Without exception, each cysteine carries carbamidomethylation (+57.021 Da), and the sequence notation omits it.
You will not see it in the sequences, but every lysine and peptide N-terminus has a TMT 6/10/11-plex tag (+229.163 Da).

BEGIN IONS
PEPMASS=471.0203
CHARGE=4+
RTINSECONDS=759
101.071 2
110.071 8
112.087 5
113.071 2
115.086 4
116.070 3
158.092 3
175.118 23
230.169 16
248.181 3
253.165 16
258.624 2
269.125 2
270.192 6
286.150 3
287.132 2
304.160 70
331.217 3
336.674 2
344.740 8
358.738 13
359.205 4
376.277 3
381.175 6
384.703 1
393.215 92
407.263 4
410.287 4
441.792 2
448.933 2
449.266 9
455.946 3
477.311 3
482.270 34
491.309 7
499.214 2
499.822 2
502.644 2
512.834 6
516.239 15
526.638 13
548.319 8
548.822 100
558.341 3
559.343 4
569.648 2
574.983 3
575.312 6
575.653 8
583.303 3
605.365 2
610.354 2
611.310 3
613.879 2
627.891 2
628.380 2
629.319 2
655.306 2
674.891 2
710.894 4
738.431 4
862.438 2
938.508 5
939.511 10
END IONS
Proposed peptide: EKPPADLRPDER
ID confidence: 99%
PTMs: only the fixed ones | Bond coverage: 8 of 11 | Source protein: Bromodomain adjacent to zinc finger domain protein 1A (BAZ1A, A0A8V0XR86) | Order not shown by the fragments: E1-K2, P4-A5, P9-D10
Peak annotations: 112.087 (imm R-NH3), 158.092 (y1-NH3), 175.118 (y1), 230.169 (intact tag), 258.624 (y4 2+), 270.192 (internal LR), 286.150 (y2-H2O), 287.132 (y2-NH3), 304.160 (y2), 331.217 (a1), 336.674 (y5 2+), 358.738 (b2 2+), 381.175 (internal PPAD), 384.703 (y6-NH3 2+), 393.215 (y6 2+), 407.263 (b3 2+), 455.946 (b8 3+), 482.270 (internal DLRP), 491.309 (b5 2+), 499.214 (y4-NH3), 516.239 (y4), 526.638 (b10 3+), 548.822 (b6 2+), 569.648 (b11 3+), 583.303 (y10 2+), 605.365 (b7 2+)

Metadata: The sample derives from Gallus gallus. Sample conditions: strain: specific-pathogen-free chicken; material: bursa of Fabricius; fraction: 5. The digestion used trypsin. Instrument and fragmentation method: Q Exactive Plus, HCD.